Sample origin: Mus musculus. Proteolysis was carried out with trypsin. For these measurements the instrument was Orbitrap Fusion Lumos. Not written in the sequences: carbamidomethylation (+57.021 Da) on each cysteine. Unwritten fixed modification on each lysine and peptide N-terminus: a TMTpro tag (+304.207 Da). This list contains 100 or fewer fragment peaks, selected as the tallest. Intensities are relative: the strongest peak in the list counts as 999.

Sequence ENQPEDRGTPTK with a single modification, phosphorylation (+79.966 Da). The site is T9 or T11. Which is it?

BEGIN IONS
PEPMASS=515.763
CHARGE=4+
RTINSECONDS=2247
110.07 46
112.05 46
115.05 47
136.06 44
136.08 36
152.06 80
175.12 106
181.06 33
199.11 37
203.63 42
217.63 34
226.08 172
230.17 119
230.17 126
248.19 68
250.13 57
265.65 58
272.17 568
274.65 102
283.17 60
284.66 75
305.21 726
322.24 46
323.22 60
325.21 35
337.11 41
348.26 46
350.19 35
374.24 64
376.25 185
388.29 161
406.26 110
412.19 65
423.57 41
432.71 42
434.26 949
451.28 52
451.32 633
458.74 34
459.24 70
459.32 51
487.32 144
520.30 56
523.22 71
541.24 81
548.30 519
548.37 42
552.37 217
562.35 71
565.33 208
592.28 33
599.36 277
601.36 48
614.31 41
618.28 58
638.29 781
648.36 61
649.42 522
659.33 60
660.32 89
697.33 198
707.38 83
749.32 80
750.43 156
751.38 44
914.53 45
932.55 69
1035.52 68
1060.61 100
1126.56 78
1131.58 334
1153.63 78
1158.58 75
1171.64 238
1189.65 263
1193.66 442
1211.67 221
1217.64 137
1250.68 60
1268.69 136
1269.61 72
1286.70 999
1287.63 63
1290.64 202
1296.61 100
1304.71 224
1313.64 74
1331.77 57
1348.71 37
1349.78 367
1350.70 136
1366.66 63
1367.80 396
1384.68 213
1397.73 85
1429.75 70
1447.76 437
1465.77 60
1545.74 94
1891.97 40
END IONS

y3 2+ at 325.21, y2 at 552.37 and y3 at 649.42: consistent with T9, not with T11. The modification lies on T9, hence ENQPEDRGT[Phospho]PTK.

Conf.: 99%
Marked peaks:
305.21 → cleaved tag
325.21 → y3 2+
406.26 → a1
434.26 → b1
451.32 → y1
520.30 → a2
548.30 → b2
552.37 → y2
648.36 → a3
649.42 → y3
659.33 → b3-NH3
1060.61 → y7-H3PO4
1158.58 → y7
1189.65 → y8-H3PO4
1269.61 → y8-H2O
1286.70 → y9-H3PO4
1287.63 → y8
1313.64 → b9-H3PO4
1366.66 → y9-H2O
1384.68 → y9